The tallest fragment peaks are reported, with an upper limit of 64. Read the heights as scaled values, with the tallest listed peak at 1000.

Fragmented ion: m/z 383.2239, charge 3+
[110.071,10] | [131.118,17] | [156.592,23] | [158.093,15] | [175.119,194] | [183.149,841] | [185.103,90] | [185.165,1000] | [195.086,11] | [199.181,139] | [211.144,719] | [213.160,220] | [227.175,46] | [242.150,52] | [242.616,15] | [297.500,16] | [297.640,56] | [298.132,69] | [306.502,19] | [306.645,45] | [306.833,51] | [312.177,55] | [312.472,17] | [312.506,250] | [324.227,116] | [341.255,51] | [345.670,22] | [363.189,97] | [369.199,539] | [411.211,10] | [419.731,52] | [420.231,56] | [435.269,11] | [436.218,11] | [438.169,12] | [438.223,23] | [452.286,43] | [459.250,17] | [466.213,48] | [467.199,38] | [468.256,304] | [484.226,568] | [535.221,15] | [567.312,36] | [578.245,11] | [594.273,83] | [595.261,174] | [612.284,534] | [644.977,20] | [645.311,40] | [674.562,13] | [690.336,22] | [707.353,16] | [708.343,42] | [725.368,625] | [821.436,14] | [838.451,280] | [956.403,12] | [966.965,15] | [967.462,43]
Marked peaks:
110.071  imm H
156.592  y2^2
158.093  y1-NH3
175.119  y1
183.149  int(IP-CO)
185.103  y3^2
185.165  a2
195.086  int(GH)
199.181  int(LI-CO)
211.144  int(IP)
213.160  b2
227.175  int(LI)
242.150  int(IQ)
242.616  y4^2
298.132  y5-NH3^2
306.645  y5^2
312.177  y2
312.506  y8^3
324.227  int(IPL)
363.189  y6^2
369.199  y3
419.731  y7^2
420.231  y7^2 M+1
452.286  int(PLIQ)
466.213  y4-H2O
467.199  y4-NH3
468.256  y8^2
484.226  y4
567.312  int(PLIQN[+0.9840])
595.261  y5-NH3
612.284  y5
708.343  y6-NH3
725.368  y6
838.451  y7
Peptide call: VIPLIQN[+0.9840]GHR (almost certain, 99%)
Modifications: deamidation on N7
Formula: C51H86N16O14
Theoretical neutral mass: 1146.6509 Da
Precursor error: -0.9 ppm
Explained intensity: 92%
Cleavages seen: 8 of 9
From protein: G-patch domain and KOW motifs-containing protein (GPKOW, Q92917)
Location: 70-79
Neutral mass: 1146.650 Da

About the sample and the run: The sample was sourced from Homo sapiens. The method of fragmentation was HCD.